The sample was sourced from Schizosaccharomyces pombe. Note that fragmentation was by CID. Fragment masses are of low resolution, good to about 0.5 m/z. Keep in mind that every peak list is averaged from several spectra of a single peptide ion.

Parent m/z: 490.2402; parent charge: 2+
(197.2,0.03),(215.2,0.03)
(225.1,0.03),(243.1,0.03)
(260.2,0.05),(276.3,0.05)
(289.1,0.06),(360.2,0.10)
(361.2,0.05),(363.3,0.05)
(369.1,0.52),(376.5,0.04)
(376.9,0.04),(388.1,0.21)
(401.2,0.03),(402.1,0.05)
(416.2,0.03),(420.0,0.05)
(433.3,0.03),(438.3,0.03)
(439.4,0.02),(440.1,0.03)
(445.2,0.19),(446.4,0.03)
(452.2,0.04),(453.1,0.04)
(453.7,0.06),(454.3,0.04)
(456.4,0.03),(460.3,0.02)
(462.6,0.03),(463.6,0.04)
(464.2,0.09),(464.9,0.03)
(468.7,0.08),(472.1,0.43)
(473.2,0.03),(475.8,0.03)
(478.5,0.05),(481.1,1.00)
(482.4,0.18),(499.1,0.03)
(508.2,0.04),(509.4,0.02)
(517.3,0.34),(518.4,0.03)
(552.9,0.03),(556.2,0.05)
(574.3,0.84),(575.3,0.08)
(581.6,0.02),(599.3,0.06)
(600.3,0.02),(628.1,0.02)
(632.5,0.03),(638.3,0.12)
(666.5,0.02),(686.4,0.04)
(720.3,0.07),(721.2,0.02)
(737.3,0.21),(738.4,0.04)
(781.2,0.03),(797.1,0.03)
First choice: ELYGPGSEK - 99%
Elemental formula: C43H66N10O16
Calculated mass: 978.4658 Da
Bond coverage: 5 of 8
Interpreted peaks: 481.1 = precursor-18^2 | 574.3 = y6 | 369.1 = y7^2 | 517.3 = y5 | 388.1 = b3-18 | 737.3 = y7 | 445.2 = b4-18 | 360.2 = y7-18^2 | 575.3 = y6 iso1 | 599.3 = b6-18 | 276.3 = y2 | 363.3 = y3 | 738.4 = y7 iso1 | 686.4 = b7-18 | 518.4 = y5 iso1 | 225.1 = b2-18 | 446.4 = b4-18 iso1 | 215.2 = a2 | 243.1 = b2 | 600.3 = b6-18 iso1